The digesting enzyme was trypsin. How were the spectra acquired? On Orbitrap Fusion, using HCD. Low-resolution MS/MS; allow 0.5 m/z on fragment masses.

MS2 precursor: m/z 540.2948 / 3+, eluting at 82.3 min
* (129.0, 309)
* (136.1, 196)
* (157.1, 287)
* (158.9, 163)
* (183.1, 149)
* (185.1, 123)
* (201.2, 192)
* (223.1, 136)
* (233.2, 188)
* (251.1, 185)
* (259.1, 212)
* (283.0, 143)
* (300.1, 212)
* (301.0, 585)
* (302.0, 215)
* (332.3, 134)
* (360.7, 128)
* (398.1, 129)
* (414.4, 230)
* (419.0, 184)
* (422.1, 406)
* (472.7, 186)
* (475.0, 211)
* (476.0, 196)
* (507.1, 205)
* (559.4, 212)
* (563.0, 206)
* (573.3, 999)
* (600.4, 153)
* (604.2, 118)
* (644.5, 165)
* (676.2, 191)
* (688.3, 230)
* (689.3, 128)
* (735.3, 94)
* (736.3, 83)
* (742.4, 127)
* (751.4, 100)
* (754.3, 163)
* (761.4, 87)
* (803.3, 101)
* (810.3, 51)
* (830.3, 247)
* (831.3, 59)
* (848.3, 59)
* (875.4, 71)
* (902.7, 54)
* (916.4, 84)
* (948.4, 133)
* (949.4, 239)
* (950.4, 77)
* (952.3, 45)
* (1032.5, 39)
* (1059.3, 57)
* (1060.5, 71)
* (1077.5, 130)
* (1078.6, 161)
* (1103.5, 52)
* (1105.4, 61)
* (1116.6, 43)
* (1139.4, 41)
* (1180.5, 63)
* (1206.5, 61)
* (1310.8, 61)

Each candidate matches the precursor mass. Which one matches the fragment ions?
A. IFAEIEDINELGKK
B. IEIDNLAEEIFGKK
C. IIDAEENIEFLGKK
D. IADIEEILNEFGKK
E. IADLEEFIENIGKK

The answer is E. Compare the matched b and y ions: 5 for A, 3 for B, 8 for C, 8 for D and 12 for E.

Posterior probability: 0.99
Peaks accounted for:
mz,ion
129.0,y1-H2O
157.1,a2
185.1,b2
223.1,y4^2
300.1,b3
332.3,y3
475.0,y8^2
559.4,y5
604.2,y10^2
644.5,b11^2
688.3,y6
689.3,y6 isotope
948.4,y8
1060.5,b9
1077.5,y9
1206.5,y10